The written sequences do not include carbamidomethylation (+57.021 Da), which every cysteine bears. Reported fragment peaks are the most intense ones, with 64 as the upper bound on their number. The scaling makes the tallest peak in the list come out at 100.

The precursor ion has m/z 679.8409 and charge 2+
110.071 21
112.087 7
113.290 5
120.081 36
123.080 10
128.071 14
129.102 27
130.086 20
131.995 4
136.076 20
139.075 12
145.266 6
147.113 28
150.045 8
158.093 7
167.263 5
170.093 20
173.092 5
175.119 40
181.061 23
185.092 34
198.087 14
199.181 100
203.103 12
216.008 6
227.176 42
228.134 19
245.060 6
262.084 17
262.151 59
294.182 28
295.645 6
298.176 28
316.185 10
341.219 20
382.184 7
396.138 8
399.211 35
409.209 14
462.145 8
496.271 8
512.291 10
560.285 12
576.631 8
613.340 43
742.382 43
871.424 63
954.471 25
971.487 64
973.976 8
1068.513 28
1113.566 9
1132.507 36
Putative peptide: LLNM[+15.9949]EETLHSR
Reliability: secure
PTMs: oxidation on M4
Molecular formula: C56H95N17O20S
Monoisotopic mass: 1357.6660 Da
Error: +0.9 ppm
Backbone bonds with an ion: 9 of 10
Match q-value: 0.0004
Peak assignments:
110.071 21 immonium H
112.087 7 immonium R-NH3
113.290 5 none
120.081 36 none
123.080 10 none
128.071 14 none
129.102 27 none
130.086 20 none
131.995 4 none
136.076 20 none
139.075 12 none
145.266 6 none
147.113 28 none
150.045 8 none
158.093 7 y1-NH3
167.263 5 none
170.093 20 none
173.092 5 none
175.119 40 y1
181.061 23 none
185.092 34 none
198.087 14 none
199.181 100 a2
203.103 12 none
216.008 6 none
227.176 42 b2
228.134 19 internal LN
245.060 6 none
262.084 17 internal NM[+15.9949]
262.151 59 y2
294.182 28 none
295.645 6 none
298.176 28 none
316.185 10 none
341.219 20 b3
382.184 7 y3-NH3
396.138 8 none
399.211 35 y3
409.209 14 none
462.145 8 none
496.271 8 none
512.291 10 y4
560.285 12 none
576.631 8 none
613.340 43 y5
742.382 43 y6
871.424 63 y7
954.471 25 none
971.487 64 none
973.976 8 none
1068.513 28 y9-CH4SO
1113.566 9 none
1132.507 36 y9

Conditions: Species of origin: Synechococcus elongatus PCC 7942 = FACHB-805. Digested with trypsin. Spectra from Q Exactive. Fragment m/z values are singly charged equivalents where a charge could be assigned, and as recorded otherwise.